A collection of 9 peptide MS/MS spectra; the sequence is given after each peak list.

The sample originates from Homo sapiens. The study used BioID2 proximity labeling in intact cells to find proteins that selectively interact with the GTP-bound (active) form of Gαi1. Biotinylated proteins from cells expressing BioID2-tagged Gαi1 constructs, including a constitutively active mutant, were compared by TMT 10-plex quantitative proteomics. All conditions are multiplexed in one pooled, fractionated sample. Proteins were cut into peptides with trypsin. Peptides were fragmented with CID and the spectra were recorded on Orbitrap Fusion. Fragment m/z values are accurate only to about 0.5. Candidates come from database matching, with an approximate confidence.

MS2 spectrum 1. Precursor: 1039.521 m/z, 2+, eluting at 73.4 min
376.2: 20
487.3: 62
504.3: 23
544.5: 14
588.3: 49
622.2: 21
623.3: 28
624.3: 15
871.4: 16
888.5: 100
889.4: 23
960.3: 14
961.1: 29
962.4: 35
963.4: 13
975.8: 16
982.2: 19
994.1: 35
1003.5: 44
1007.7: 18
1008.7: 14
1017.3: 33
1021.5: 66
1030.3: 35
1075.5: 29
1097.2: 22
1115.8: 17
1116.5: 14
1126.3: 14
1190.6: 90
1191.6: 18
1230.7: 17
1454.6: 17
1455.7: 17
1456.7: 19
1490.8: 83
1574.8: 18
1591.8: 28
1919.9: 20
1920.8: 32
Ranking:
* [TMT6plex]-AGETPYNIDC[Carbamidomethyl]SHQK[TMT6plex]	0.99
Marked peaks:
m/z 888.5: y5+
m/z 1190.6: b9+
m/z 1490.8: y10+
m/z 487.3: b3+
m/z 588.3: b4+
m/z 1003.5: y6+
m/z 1030.3: p-H2O++
m/z 962.4: b7+
m/z 1075.5: b8+
m/z 1591.8: y11+
m/z 623.3: y3-H2O+
m/z 889.4: y5+ isotope
m/z 504.3: y2+
m/z 376.2: y1+
m/z 1574.8: b12+
m/z 1191.6: b9+ isotope
m/z 1230.7: y8+
m/z 871.4: y5-NH3+
m/z 624.3: y3-H2O+ isotope
m/z 1116.5: y7+
m/z 963.4: b7+ isotope

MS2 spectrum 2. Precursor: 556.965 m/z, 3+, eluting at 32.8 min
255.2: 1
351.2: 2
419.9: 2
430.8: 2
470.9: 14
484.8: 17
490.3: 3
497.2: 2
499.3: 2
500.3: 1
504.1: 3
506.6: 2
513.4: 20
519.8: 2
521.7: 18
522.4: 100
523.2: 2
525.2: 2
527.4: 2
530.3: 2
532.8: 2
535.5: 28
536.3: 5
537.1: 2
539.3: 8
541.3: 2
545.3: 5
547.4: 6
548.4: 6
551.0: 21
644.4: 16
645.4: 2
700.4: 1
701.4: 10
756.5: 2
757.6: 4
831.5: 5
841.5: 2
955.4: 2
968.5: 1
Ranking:
* [TMT6plex]-GQSQSGGHGPGGGK[TMT6plex]	0.90
Marked peaks:
m/z 551.0: p-H2O+++
m/z 513.4: b9++
m/z 484.8: b8++
m/z 644.4: y5+
m/z 701.4: y6+
m/z 547.4: y4+
m/z 831.5: b7+
m/z 490.3: y3+
m/z 419.9: y7++
m/z 645.4: y5+ isotope
m/z 968.5: b8+

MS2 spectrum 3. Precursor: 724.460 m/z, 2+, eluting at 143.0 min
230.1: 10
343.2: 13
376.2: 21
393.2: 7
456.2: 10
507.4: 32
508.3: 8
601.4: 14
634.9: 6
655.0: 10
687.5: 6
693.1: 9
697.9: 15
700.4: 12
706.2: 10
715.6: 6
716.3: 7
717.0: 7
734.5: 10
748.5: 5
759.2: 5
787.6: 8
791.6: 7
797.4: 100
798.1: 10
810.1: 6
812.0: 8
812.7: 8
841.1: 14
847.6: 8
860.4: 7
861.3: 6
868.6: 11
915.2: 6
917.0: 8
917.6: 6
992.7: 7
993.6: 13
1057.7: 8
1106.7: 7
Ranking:
* [TMT6plex]-LIMLFPQK[TMT6plex]	0.99
Marked peaks:
m/z 376.2: y1+
m/z 601.4: y3+
m/z 343.2: b1+
m/z 700.4: b4+
m/z 456.2: b2+
m/z 847.6: b5+
m/z 992.7: y6+
m/z 715.6: p-H2O++
m/z 748.5: y4+

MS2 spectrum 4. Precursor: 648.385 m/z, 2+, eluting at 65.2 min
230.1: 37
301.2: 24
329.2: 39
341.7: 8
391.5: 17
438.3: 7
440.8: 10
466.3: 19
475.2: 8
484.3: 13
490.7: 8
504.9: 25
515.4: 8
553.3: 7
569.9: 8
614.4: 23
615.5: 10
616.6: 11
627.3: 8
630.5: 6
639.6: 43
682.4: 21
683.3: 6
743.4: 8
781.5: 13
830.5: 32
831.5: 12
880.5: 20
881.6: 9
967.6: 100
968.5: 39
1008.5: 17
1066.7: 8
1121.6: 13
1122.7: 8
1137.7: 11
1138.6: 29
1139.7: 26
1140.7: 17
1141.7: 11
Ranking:
* [TMT6plex]-VHSEVVQIR	0.99
Marked peaks:
m/z 967.6: y8+
m/z 639.6: p-H2O++
m/z 329.2: b1+
m/z 968.5: y8+ isotope
m/z 830.5: y7+
m/z 504.9: b7++
m/z 301.2: a1+
m/z 614.4: y5+
m/z 682.4: b4+
m/z 880.5: b6+
m/z 466.3: b2+
m/z 1008.5: b7+
m/z 1121.6: b8+
m/z 781.5: b5+
m/z 484.3: y8++
m/z 831.5: y7+ isotope
m/z 440.8: b6++
m/z 615.5: y5+ isotope
m/z 881.6: b6+ isotope
m/z 743.4: y6+
m/z 515.4: y4+
m/z 341.7: b4++
m/z 1122.7: b8+ isotope
m/z 553.3: b3+
m/z 438.3: a2+
m/z 683.3: b4+ isotope

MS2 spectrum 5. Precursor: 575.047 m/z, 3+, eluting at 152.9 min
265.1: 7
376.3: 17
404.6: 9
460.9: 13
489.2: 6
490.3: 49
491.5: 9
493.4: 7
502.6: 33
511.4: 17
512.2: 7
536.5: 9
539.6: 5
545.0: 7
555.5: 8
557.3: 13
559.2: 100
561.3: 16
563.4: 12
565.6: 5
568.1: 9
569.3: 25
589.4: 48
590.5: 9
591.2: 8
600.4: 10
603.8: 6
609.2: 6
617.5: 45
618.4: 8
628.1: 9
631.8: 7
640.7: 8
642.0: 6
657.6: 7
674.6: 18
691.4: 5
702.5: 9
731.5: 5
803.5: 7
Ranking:
* [TMT6plex]-ILHTLLTLVNK[TMT6plex]	0.99
Marked peaks:
m/z 559.2: b8-H2O++
m/z 490.3: y2+
m/z 589.4: y3+
m/z 617.5: b9++
m/z 502.6: b7-H2O++
m/z 569.3: p-H2O+++
m/z 674.6: b10++
m/z 511.4: b7++
m/z 376.3: y1+
m/z 460.9: b6++
m/z 491.5: y2+ isotope
m/z 702.5: y4+
m/z 568.1: b8++
m/z 404.6: b5++
m/z 590.5: y3+ isotope
m/z 803.5: y5+
m/z 565.6: a3+

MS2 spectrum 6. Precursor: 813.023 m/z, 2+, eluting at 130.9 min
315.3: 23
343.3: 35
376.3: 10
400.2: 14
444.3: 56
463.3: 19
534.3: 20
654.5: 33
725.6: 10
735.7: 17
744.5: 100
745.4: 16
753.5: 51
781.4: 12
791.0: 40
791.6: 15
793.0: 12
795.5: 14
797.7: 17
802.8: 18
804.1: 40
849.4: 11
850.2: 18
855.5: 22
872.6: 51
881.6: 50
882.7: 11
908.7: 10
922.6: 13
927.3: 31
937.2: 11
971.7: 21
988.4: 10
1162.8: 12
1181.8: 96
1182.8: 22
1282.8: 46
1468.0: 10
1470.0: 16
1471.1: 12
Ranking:
* [TMT6plex]-LLPTVAGIPASK[TMT6plex]	0.95
Marked peaks:
m/z 744.5: y5+
m/z 872.6: y7+
m/z 753.5: b5+
m/z 881.6: b7+
m/z 1282.8: y11+
m/z 804.1: p-H2O++
m/z 343.3: b1+
m/z 654.5: b4+
m/z 315.3: a1+
m/z 855.5: y7-NH3+
m/z 971.7: y8+
m/z 534.3: y3+
m/z 463.3: y2+
m/z 745.4: y5+ isotope
m/z 1162.8: b10+
m/z 882.7: b7+ isotope
m/z 376.3: y1+
m/z 725.6: a5+

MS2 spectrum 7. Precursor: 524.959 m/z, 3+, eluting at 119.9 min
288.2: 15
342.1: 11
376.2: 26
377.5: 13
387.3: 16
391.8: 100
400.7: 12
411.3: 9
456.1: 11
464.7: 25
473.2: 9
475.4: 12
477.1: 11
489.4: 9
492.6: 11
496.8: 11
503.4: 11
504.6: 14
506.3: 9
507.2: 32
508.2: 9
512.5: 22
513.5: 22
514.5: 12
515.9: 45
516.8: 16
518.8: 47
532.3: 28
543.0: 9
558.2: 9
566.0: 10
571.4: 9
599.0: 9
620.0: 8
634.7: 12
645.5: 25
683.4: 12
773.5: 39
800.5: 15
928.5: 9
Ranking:
* [TMT6plex]-LC[Carbamidomethyl]PTVQLEDIR	0.99
Marked peaks:
m/z 391.8: b5-H2O++
m/z 773.5: y6+
m/z 532.3: y4+
m/z 645.5: y5+
m/z 512.5: b7-H2O++
m/z 387.3: y6++
m/z 288.2: y2+
m/z 800.5: b5+
m/z 400.7: b5++
m/z 475.4: a2+
m/z 503.4: b2+

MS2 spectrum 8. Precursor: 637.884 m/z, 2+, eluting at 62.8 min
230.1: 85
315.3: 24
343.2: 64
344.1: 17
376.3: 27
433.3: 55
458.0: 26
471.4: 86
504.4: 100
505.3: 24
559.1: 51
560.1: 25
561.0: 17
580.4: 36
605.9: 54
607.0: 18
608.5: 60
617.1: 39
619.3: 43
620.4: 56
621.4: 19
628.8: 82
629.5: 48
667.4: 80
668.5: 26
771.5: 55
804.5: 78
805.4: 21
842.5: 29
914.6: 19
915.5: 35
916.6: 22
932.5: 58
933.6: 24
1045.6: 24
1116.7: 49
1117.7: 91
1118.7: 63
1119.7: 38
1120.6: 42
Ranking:
* [TMT6plex]-IQHYAGK[TMT6plex]	0.99
Marked peaks:
m/z 504.4: y3+
m/z 471.4: b2+
m/z 628.8: p-H2O++
m/z 667.4: y4+
m/z 804.5: y5+
m/z 343.2: b1+
m/z 608.5: b3+
m/z 932.5: y6+
m/z 433.3: y2+
m/z 771.5: b4+
m/z 580.4: a3+
m/z 842.5: b5+
m/z 376.3: y1+
m/z 668.5: y4+ isotope
m/z 315.3: a1+
m/z 933.6: y6+ isotope
m/z 505.3: y3+ isotope
m/z 805.4: y5+ isotope

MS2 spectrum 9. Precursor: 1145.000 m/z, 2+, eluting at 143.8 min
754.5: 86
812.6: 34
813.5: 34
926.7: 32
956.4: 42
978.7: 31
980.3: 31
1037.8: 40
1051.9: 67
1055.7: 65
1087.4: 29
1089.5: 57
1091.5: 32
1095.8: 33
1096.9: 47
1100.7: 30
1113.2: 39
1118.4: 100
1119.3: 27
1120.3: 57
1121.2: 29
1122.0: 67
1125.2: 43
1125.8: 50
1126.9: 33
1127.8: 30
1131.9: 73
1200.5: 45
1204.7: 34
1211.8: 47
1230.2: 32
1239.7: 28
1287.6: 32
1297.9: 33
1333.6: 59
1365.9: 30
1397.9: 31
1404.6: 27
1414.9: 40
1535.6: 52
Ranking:
* [TMT6plex]-FDFDSDEDFNAFFNSSR	0.90
Marked peaks:
m/z 754.5: b4+
m/z 1333.6: y11+
m/z 1089.5: y9+
m/z 1535.6: y13+
m/z 1200.5: b8+
m/z 956.4: b6+
m/z 1204.7: y10+